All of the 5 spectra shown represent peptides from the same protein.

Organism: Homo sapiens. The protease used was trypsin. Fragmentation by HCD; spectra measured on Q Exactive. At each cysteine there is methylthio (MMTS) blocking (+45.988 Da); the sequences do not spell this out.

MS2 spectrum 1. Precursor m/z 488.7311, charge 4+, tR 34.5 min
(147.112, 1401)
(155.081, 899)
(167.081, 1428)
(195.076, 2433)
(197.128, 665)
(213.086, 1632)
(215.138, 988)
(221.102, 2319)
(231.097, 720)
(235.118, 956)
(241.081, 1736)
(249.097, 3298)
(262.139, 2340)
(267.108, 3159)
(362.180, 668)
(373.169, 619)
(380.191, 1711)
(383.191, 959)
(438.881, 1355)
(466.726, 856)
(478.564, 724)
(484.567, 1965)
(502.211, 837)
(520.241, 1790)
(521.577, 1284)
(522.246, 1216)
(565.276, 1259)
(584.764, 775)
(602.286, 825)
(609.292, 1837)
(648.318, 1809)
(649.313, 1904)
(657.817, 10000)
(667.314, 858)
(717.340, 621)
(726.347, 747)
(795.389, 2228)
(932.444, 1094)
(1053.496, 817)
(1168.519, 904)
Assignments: 147.112 is y_1 +K; 262.139 is y_2 +D; 648.318 is y_5 +KEE; 795.389 is y_6 +F; 932.444 is y_7 +H; 466.726 is y_7(2+); 609.292 is y_10(2+) +GVE; 657.817 is y_11(2+) +P; 438.881 is y_11(3+); 726.347 is y_12(2+) +H; 484.567 is y_12(3+); 565.276 is y_14(3+) +LE; 373.169 is y_3-H2O; 502.211 is y_4-H2O; 522.246 is y_8-H2O(2+); 717.340 is y_12-H2O(2+); 241.081 is b_2-H2O; 231.097 is a_2; 155.081 is int PG; 235.118 is int HP; 249.097 is int EH-H2O; 267.108 is int EH; 362.180 is int LEH-H2O; 380.191 is int LEH; 383.191 is int PGVE; 667.314 is int PGVEHF
Suggested sequence: EELEHPGVEHFKEEDK 99%

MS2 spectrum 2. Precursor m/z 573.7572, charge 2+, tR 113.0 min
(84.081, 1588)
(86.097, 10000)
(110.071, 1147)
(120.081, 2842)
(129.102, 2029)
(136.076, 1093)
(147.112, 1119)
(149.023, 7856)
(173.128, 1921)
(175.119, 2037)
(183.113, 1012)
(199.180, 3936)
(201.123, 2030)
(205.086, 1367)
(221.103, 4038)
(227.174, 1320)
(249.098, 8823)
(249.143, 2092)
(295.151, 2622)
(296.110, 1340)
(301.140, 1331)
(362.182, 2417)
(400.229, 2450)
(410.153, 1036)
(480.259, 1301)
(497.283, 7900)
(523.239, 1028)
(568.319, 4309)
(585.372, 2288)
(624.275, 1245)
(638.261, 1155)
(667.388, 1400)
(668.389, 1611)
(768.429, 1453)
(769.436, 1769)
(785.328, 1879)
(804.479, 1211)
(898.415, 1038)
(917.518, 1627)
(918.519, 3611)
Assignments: 147.112 is y_1 +K; 296.110 is y_2 +C; 410.153 is y_3 +N; 523.239 is y_4 +L; 638.261 is y_5 +D; 785.328 is y_6 +F; 898.415 is y_7 +L; 249.098 is b_2 +(pyro)-QH; 362.182 is b_3 +L; 624.275 is b_5 +FD; 129.102 is y_1-H2O; 221.103 is a_2; 84.081 is Imm-K-NH3; 86.097 is Imm-L/I; 110.071 is Imm-H; 120.081 is Imm-F
Suggested sequence: (pyro)-QHLFDLNCK 99%

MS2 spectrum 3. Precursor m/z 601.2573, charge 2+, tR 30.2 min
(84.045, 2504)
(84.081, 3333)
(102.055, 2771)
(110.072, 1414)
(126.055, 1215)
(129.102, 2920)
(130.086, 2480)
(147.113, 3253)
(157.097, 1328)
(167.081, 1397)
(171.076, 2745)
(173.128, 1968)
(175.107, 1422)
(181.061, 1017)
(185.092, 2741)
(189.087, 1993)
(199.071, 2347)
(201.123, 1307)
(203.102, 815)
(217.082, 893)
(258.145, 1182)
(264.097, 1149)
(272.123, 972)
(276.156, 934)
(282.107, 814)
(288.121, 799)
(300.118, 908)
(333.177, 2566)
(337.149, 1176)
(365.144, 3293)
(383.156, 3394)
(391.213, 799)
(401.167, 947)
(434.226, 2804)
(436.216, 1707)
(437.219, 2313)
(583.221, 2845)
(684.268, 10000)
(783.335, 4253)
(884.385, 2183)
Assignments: 147.113 is y_1 +K; 276.156 is y_2 +E; 333.177 is y_3 +G; 434.226 is y_4 +T; 583.221 is y_5 +C; 684.268 is y_6 +T; 783.335 is y_7 +V; 884.385 is y_8 +T; 217.082 is b_2 +ES; 129.102 is y_1-H2O; 130.086 is y_1-NH3; 258.145 is y_2-H2O; 199.071 is b_2-H2O; 300.118 is b_3-H2O; 401.167 is b_4-H2O; 102.055 is a_1; 189.087 is a_2; 173.128 is int TV-CO; 175.107 is int TT-CO; 185.092 is int TT-H2O; 201.123 is int TV; 203.102 is int TT; 288.121 is int TGE; 84.045 is Imm-E-H2O; 84.081 is Imm-K-NH3
Suggested sequence: ESTTVTCTGEK 99%

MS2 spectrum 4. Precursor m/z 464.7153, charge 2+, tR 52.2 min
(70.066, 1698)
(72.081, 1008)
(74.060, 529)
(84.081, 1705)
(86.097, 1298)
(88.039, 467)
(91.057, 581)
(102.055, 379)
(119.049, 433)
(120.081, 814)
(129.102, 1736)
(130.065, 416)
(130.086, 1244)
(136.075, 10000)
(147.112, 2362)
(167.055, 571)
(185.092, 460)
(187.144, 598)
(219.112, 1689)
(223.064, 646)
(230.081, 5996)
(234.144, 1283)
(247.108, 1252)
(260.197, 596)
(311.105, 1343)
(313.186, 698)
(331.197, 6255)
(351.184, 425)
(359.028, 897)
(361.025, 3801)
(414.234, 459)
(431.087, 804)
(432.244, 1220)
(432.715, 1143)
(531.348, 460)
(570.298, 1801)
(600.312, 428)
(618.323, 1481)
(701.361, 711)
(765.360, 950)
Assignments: 147.112 is y_1 +K; 234.144 is y_2 +S; 331.197 is y_3 +P; 432.244 is y_4 +T; 618.323 is y_5 +W; 765.360 is y_6 +M(ox); 311.105 is b_2 +YM(ox); 129.102 is y_1-H2O; 130.086 is y_1-NH3; 313.186 is y_3-H2O; 414.234 is y_4-H2O; 600.312 is y_5-H2O; 701.361 is y_6-CH4SO; 247.108 is b_2-CH4SO; 432.715 is p-CH4SO(2+); 185.092 is int PS; 70.066 is Imm-P; 74.060 is Imm-T; 84.081 is Imm-K-NH3; 136.075 is Imm-Y
Suggested sequence: YM(ox)WTPSK 99%

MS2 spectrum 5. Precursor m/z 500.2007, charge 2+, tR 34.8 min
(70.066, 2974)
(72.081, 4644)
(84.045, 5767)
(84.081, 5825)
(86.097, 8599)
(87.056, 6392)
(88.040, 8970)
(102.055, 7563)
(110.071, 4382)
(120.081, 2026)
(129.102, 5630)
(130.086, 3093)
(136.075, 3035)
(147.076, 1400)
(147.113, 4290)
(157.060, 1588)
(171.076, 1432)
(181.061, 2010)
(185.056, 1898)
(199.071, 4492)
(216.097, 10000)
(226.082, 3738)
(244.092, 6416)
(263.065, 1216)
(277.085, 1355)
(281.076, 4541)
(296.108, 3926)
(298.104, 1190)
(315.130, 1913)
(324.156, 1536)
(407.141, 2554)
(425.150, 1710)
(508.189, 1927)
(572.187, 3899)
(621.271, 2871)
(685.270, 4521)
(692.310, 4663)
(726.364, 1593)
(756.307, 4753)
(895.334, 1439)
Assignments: 147.113 is y_1 +K; 296.108 is y_2 +C; 425.150 is y_3 +E; 572.187 is y_4 +M(ox); 685.270 is y_5 +L; 756.307 is y_6 +A; 244.092 is b_2 +NE; 315.130 is b_3 +A; 129.102 is y_1-H2O; 130.086 is y_1-NH3; 407.141 is y_3-H2O; 508.189 is y_4-CH4SO; 621.271 is y_5-CH4SO; 692.310 is y_6-CH4SO; 226.082 is b_2-H2O; 298.104 is b_3-NH3; 87.056 is a_1; 216.097 is a_2; 277.085 is int M(ox)E; 84.045 is Imm-E-H2O; 84.081 is Imm-K-NH3; 86.097 is Imm-L/I; 102.055 is Imm-E
Suggested sequence: NEALM(ox)ECK 99%

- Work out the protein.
  PHD finger protein 3 (PHF3, Q92576).